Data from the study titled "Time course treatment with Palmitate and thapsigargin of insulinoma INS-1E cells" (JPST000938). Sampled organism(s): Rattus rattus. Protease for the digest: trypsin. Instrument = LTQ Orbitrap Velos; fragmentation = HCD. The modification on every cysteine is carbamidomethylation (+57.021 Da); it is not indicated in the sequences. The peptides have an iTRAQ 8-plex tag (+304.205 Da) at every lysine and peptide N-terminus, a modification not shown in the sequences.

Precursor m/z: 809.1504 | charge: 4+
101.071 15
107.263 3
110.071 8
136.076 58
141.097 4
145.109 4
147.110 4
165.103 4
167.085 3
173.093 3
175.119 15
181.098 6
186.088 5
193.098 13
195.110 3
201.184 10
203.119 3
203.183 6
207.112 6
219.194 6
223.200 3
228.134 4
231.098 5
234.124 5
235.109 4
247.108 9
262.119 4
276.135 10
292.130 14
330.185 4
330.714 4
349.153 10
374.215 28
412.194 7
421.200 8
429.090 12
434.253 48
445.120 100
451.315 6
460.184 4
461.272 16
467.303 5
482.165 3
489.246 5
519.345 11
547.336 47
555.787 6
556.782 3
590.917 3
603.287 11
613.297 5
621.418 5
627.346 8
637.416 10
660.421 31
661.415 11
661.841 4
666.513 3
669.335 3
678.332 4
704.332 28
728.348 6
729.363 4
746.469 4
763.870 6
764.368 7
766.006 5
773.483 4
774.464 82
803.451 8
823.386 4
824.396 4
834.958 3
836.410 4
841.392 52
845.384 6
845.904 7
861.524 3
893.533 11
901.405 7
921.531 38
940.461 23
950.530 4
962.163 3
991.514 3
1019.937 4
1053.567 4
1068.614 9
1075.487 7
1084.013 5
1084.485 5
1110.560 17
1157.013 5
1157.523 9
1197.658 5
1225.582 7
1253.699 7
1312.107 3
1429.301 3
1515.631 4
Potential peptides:
#1 EILNFFQGYQYATEDGLVHTNDQAR 0.99
Mass error: -0.2 ppm; Explained intensity: 66%; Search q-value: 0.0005; Source protein: Epithelial splicing regulatory protein 1 (Esrp1, F1LP81); Location: 648-672
Peak assignments: y1 (175.119), y3 (374.215), y4 (489.246), y5 (603.287), y6 (704.332), y7 (841.392), y7++ (421.200), y8 (940.461), y9 (1053.567), y10 (1110.560), y10++ (555.787), y11 (1225.582), y11++ (613.297), y13++ (728.348), y14++ (763.870), y15++ (845.384), y20++ (1157.013), b1 (434.253), b2 (547.336), b3 (660.421), b4 (774.464), b5 (921.531), b6 (1068.614), b8 (1253.699), y7-H2O (823.386), y7-H2O++ (412.194), y15-H2O++ (836.410), a2 (519.345), a4 (746.469), a5 (893.533), internal AT (173.093), internal QG (186.088), internal YA-CO (207.112), internal LN (228.134), internal TE (231.098), internal NF-CO (234.124), internal YA (235.109), internal NF (262.119), internal FQ (276.135), internal YQ (292.130), internal QGY (349.153), imm Q (101.071), imm H (110.071), imm Y (136.076), b3 isotope (661.415), y14++ isotope (764.368), y20++ isotope (1157.523)